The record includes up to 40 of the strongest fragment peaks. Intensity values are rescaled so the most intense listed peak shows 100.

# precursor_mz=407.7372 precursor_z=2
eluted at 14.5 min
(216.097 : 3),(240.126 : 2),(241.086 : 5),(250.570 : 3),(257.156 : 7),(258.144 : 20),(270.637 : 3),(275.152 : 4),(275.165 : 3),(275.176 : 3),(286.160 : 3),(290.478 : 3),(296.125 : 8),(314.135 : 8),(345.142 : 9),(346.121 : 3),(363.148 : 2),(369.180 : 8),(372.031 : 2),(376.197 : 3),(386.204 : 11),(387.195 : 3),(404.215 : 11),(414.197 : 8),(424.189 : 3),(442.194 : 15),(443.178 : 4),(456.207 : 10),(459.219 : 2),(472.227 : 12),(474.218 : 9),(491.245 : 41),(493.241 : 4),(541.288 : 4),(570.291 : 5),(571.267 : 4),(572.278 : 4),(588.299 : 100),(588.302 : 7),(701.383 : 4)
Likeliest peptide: LLPSEQK
Estimated confidence: high
Mods: none
Formula: C36H63N9O12
Theoretical neutral mass: 813.4596 Da
Explained intensity: 67%
Protein match: DUF72 domain-containing protein (CCNA_03207, A0A0H3CBQ6)
Precursor neutral mass: 813.460 Da
Fragment ions: y2-NH3 = 258.144, int. PSE-H2O = 296.125, int. PSE = 314.135, int. SEQ = 345.142, y3-H2O = 386.204, y3 = 404.215, int. PSEQ = 442.194, y4-NH3 = 474.218, y4 = 491.245, y5-H2O = 570.291, y5-NH3 = 571.267, y5 = 588.299, y6 = 701.383

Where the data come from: Derived from Caulobacter vibrioides NA1000. Recorded for this sample: strain: NA1000; medium: PYE. Proteins were cut into peptides with trypsin. Spectra were acquired on timsTOF Pro.